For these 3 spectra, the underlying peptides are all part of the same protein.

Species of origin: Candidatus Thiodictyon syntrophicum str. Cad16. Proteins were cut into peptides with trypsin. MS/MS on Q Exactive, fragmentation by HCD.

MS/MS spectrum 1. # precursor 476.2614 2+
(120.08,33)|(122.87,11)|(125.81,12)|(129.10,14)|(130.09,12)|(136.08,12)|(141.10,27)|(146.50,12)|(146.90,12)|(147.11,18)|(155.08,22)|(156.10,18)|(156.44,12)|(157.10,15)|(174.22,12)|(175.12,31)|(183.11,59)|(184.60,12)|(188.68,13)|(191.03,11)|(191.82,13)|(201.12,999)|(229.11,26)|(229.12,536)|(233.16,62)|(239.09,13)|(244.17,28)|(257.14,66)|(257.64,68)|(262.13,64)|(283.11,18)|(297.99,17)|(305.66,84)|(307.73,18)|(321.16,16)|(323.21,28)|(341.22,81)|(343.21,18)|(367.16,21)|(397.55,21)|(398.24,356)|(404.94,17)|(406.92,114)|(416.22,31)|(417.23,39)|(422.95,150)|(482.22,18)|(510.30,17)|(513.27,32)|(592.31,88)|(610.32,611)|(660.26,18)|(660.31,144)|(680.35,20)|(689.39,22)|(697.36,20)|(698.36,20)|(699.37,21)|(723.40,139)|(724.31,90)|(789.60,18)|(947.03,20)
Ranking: {"DLLPDGPPK": "99%"}
Annotated peaks: y1-H2O = 129.10, y1-NH3 = 130.09, y1 = 147.11, int GP = 155.08, a2 = 201.12, b2 = 229.12, y2 = 244.17, y6(2+) = 305.66, y3-H2O = 323.21, y3 = 341.22, int PDGP = 367.16, y4 = 398.24, y5 = 513.27, y6-H2O = 592.31, y6 = 610.32, y7 = 723.40

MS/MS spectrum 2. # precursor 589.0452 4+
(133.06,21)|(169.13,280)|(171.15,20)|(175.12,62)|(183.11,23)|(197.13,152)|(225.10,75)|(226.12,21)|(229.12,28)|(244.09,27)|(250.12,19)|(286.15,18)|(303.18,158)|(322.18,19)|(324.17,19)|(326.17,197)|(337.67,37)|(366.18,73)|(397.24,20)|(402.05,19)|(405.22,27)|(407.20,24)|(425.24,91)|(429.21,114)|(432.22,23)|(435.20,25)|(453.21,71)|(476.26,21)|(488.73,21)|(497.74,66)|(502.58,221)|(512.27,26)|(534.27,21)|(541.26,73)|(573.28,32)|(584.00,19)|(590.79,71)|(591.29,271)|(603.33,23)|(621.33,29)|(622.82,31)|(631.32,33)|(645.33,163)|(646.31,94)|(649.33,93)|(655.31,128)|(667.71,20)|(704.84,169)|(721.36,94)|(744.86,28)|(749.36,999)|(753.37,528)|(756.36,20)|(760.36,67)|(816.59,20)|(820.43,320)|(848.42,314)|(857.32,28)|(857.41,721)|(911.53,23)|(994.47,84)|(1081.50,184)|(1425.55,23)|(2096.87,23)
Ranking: {"RFTADTGVPVEVSHPDNVEQR": "99%"}
Annotated peaks: int VP-CO = 169.13, y1 = 175.12, int VP = 197.13, int SH = 225.10, int VE = 229.12, y2-NH3 = 286.15, y2 = 303.18, int VSH = 324.17, int PVE = 326.17, b6-H2O(2+) = 337.67, b7-H2O(2+) = 366.18, b3 = 405.22, int VPVE = 425.24, y7(2+) = 429.21, y3 = 432.22, int EVSH = 453.21, b4 = 476.26, y8-H2O(2+) = 488.73, y8(2+) = 497.74, y13(3+) = 502.58, int PVEVS = 512.27, y9(2+) = 541.26, b5-H2O = 573.28, y10(2+) = 590.79, b5 = 591.29, y5 = 645.33, y11-H2O(2+) = 646.31, int PVEVSH = 649.33, y11(2+) = 655.31, y12(2+) = 704.84, a7 = 721.36, y13-NH3(2+) = 744.86, b7 = 749.36, y13(2+) = 753.37, y6 = 760.36, a8 = 820.43, b8 = 848.42, y7 = 857.41, y8 = 994.47, y9 = 1081.50

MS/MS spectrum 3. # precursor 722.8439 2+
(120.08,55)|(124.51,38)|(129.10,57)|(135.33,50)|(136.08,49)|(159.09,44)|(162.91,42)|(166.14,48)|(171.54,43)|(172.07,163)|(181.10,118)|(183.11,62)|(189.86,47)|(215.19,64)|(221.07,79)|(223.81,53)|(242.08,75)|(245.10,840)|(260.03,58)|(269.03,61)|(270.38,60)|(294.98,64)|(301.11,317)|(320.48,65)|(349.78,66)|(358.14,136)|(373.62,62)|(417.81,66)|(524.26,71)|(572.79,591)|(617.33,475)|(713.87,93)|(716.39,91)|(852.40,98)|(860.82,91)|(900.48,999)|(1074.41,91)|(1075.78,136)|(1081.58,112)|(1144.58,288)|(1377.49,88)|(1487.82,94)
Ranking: {"NGEPM[Oxidation]PSVPEMIK": "99%"}
Annotated peaks: y1-H2O = 129.10, b2 = 172.07, int PM[Oxidation] = 245.10, b3 = 301.11, int PEM = 358.14, y9(2+) = 524.26, y10(2+) = 572.79, y5 = 617.33, y8 = 900.48, y10 = 1144.58

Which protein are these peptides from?
Maltodextrin-binding protein (THSYN_00300, A0A2K8U1U8).

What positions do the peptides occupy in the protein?
RFTADTGVPVEVSHPDNVEQR (47-67), DLLPDGPPK (141-149), NGEPMPSVPEMIK (349-361).

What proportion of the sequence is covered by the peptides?
covered=43; length=393 residues; coverage=11%